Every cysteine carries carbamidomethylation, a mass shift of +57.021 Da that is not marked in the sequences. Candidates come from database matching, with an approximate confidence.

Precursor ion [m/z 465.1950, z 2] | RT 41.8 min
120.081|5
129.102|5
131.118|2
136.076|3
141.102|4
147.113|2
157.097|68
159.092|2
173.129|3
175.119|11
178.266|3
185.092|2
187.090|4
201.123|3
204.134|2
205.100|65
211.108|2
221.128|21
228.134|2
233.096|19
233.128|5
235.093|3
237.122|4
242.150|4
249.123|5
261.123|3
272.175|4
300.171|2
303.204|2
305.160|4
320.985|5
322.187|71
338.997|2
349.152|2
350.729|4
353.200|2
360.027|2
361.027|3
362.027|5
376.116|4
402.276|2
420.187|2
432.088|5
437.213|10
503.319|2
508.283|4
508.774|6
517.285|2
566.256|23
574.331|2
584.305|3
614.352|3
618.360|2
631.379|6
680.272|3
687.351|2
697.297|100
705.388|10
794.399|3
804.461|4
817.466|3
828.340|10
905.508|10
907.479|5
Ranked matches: {"TMMEDFR": 0.99}
Mods: none
Mass error: -3.0 ppm
Explained intensity: 56%
Bond coverage: 6 of 6
Matched peaks:
120.081|5 = F immonium
129.102|5 = ?
131.118|2 = ?
136.076|3 = ?
141.102|4 = ?
147.113|2 = ?
157.097|68 = ?
159.092|2 = ?
173.129|3 = ?
175.119|11 = y1
178.266|3 = ?
185.092|2 = ?
187.090|4 = ?
201.123|3 = ?
204.134|2 = ?
205.100|65 = a2
211.108|2 = ?
221.128|21 = ?
228.134|2 = ?
233.096|19 = b2
233.128|5 = ?
235.093|3 = ?
237.122|4 = ?
242.150|4 = ?
249.123|5 = ?
261.123|3 = ?
272.175|4 = ?
300.171|2 = ?
303.204|2 = ?
305.160|4 = y2-NH3
320.985|5 = ?
322.187|71 = y2
338.997|2 = ?
349.152|2 = y5++
350.729|4 = ?
353.200|2 = ?
360.027|2 = ?
361.027|3 = ?
362.027|5 = ?
376.116|4 = int MED
402.276|2 = ?
420.187|2 = y3-NH3
432.088|5 = ?
437.213|10 = y3
503.319|2 = ?
508.283|4 = ?
508.774|6 = ?
517.285|2 = ?
566.256|23 = y4
574.331|2 = ?
584.305|3 = ?
614.352|3 = ?
618.360|2 = ?
631.379|6 = ?
680.272|3 = y5-NH3
687.351|2 = ?
697.297|100 = y5
705.388|10 = ?
794.399|3 = ?
804.461|4 = ?
817.466|3 = ?
828.340|10 = y6
905.508|10 = ?
907.479|5 = ?

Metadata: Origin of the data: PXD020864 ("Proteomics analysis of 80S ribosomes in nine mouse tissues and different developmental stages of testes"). The sample was obtained from Mus musculus. The study profiles the protein composition of 80S monosomes purified from nine adult mouse tissues to look for tissue-specific ribosome heterogeneity. It also profiles testes at 1, 2, 3 and 4 weeks after birth to follow ribosome composition during testis development. 80S monosomes isolated; proteins extracted in urea buffer, trypsin digested, desalted on tC18 Sep-Pak; nanoLC (Easy-nLC 1200, PepMap C18 trap and 25 cm analytical column) coupled to Orbitrap Fusion Lumos. Recorded for this sample: material: liver; time: adult; extract: 80S ribosome (monosome) proteins. Proteolytic enzyme: trypsin. Setup: Orbitrap Fusion Lumos, HCD.